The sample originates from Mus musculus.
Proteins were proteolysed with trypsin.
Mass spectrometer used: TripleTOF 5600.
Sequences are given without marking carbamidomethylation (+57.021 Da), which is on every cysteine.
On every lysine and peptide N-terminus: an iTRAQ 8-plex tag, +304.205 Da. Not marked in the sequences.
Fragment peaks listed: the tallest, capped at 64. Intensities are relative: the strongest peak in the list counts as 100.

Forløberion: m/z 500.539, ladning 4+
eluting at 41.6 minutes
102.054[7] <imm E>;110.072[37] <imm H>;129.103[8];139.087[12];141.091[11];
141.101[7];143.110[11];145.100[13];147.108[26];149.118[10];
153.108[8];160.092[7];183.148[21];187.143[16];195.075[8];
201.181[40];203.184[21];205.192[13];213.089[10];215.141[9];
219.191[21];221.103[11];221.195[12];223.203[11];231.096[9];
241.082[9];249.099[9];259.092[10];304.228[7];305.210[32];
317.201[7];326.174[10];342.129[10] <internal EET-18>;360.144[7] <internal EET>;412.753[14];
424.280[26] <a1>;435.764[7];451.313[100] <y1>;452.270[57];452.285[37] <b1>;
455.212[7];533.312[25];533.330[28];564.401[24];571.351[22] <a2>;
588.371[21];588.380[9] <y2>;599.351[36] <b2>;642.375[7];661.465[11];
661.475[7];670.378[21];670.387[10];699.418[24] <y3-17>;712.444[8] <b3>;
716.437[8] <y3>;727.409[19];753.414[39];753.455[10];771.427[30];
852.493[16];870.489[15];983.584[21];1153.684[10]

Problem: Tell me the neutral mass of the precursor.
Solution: From (m/z − 1.00728) × 4 we get 1998.127 Da.

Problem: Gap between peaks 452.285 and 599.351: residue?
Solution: The interval measures 147.066 and matches phenylalanine (F), residue mass 147.068.

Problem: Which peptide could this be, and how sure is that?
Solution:
  FFLEETLVQHK, 99%

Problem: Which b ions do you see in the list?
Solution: b1, b2 and b3.

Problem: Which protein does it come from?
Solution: Opioid growth factor receptor (Ogfr, Q99PG2), residues 225 to 235.